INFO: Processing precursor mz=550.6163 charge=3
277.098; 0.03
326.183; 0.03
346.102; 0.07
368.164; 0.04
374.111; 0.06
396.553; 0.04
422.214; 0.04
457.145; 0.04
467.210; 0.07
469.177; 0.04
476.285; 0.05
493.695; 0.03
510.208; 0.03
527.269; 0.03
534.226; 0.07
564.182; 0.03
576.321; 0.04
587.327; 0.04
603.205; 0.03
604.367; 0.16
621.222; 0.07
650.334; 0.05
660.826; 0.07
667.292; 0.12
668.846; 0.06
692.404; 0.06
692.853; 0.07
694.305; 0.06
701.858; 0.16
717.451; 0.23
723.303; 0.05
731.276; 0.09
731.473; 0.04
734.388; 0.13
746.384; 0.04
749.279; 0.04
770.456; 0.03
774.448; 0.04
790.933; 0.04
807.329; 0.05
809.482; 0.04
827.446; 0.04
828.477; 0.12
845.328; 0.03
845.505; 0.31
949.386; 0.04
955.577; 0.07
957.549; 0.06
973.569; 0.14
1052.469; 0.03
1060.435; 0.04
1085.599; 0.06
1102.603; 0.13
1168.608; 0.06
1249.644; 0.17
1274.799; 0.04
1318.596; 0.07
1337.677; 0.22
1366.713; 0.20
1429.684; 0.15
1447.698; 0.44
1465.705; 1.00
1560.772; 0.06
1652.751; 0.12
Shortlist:
1. AIESM[Oxidation]EQQLSELKK	firm
Mods: oxidation on M5
Calculated mass: 1648.8342 Da
Mass error: -4.3 ppm
Share of listed intensity explained: 47%
Backbone bonds with an ion: 8 of 13
From protein: Nucleoprotein TPR (TPR, P12270)
Location: 1025-1038
Observed mass: 1648.827 Da
Order taken from the database: A1-I2, S10-K14
Fragment matches:
  604.367 y5+
  668.846 y11++
  717.451 y6+
  828.477 y7-NH3+
  845.505 y7+
  973.569 y8+
  1085.599 y9-NH3+
  1102.603 y9+
  1249.644 y10+
  1447.698 y12-H2O+
  1465.705 y12+
  1560.772 y13-H2O+

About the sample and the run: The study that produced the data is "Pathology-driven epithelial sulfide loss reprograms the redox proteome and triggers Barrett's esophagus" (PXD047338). Organism: Homo sapiens. The enzyme used for digestion was trypsin. The instrument in this experiment was timsTOF Pro 2.